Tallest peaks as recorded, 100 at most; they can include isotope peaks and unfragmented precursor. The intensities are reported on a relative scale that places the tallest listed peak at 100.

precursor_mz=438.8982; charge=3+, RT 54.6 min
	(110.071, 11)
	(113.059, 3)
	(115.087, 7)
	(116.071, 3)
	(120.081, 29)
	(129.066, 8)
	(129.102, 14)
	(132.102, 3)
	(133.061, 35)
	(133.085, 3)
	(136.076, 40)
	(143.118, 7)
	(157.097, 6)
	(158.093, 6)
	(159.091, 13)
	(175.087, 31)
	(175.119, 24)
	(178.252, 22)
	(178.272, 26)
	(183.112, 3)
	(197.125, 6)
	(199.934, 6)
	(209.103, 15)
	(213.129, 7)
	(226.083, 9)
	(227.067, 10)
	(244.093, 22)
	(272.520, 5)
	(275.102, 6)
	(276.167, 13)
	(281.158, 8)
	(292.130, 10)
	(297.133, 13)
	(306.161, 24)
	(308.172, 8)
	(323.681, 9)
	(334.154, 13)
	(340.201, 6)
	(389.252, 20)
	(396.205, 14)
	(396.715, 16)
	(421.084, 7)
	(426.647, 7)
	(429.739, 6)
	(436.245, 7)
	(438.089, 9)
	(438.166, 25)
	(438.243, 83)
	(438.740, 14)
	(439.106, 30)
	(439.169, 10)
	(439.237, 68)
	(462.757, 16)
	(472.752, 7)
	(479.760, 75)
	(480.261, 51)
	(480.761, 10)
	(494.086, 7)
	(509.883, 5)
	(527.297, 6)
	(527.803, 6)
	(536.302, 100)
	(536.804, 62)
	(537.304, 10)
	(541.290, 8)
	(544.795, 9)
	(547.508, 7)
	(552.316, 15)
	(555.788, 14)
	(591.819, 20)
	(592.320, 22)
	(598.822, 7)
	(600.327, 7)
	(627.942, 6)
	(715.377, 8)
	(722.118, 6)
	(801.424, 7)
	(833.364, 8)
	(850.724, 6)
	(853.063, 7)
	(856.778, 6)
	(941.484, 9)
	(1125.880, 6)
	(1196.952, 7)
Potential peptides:
1. DQISRYYITR, 99%
Mods: none
Monoisotopic mass: 1313.6728 Da
Precursor error: -0.0 ppm
Backbone bonds with an ion: 9 of 9
From protein: Proteasome activator complex subunit 3 (PSME3, P61289)
Location: 177-186
Taxon: Homo sapiens
Measured neutral mass: 1313.673 Da
Residues whose order the peaks leave open: none
Fragment assignments: y1 175.119; y2 276.167; y3 389.252; y4 552.316; y5 715.377; y6++ 436.245; y7++ 479.760; y8++ 536.302; y9++ 600.327; b2 244.093; y1-NH3 158.093; y7-NH3 941.484; y8-H2O++ 527.297; y9-NH3++ 591.819; b2-H2O 226.083; b2-NH3 227.067; imm. Y 136.076; y7++ M+1 480.261; y7++ M+2 480.761; y8-H2O++ M+1 527.803; y8++ M+1 536.804; y8++ M+2 537.304; y9-NH3++ M+1 592.320

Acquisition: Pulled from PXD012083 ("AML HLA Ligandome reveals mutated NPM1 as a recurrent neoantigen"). The biological source of the sample is Homo sapiens. Sample details: clinical group: acute myeloid leukemia; extract: HLA-bound peptides (immunoprecipitation). Peptides analyzed as is, no protease digest. The spectra were recorded with HCD fragmentation.